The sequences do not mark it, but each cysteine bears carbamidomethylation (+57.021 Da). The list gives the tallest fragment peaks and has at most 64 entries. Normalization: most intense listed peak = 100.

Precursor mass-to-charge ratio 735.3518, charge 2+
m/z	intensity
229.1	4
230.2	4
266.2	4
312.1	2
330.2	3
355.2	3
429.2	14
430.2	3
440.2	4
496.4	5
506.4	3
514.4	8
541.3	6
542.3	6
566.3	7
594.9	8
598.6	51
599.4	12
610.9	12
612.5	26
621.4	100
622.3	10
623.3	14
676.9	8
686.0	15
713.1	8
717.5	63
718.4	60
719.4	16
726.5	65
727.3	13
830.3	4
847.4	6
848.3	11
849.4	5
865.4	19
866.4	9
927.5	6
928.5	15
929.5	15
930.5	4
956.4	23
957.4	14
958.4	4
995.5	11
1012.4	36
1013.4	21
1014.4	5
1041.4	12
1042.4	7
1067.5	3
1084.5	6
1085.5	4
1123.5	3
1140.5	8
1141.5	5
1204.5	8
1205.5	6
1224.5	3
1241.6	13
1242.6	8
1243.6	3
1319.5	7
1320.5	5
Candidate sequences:
1) VETQFQNGHYDK[Label:2H(4)]	0.99
Theoretical neutral mass: 1468.6885 Da
Bond coverage: 10 of 11
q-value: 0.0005
Species: Homo sapiens
Observed mass: 1468.689 Da
Annotation: 229.1 [b2]; 266.2 [y2]; 312.1 [b3-18]; 330.2 [b3]; 429.2 [y3]; 440.2 [b4-18]; 566.3 [y4]; 612.5 [y10-18^2]; 621.4 [y10^2]; 623.3 [y5]; 686.0 [y11^2]; 726.5 [parent-18^2]; 830.3 [b7-17]; 848.3 [y7-17]; 849.4 [y7-17 13C]; 865.4 [y7]; 866.4 [y7 13C]; 995.5 [y8-17]; 1012.4 [y8]; 1013.4 [y8 13C]; 1041.4 [b9]; 1042.4 [b9 13C]; 1123.5 [y9-17]; 1140.5 [y9]; 1141.5 [y9 13C]; 1204.5 [b10]; 1205.5 [b10 13C]; 1224.5 [y10-17]; 1241.6 [y10]; 1242.6 [y10 13C]; 1319.5 [b11]; 1320.5 [b11 13C]

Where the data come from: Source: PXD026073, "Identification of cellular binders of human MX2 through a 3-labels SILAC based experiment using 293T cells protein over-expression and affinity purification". The sample was prepared from Homo sapiens. Sample conditions: strain: 293T; material: cell lysate; extract: streptavidin affinity purification. The digest was prepared with trypsin. Measurements were performed with LTQ Orbitrap Velos as the instrument. Fragment m/z values are accurate only to about 0.5.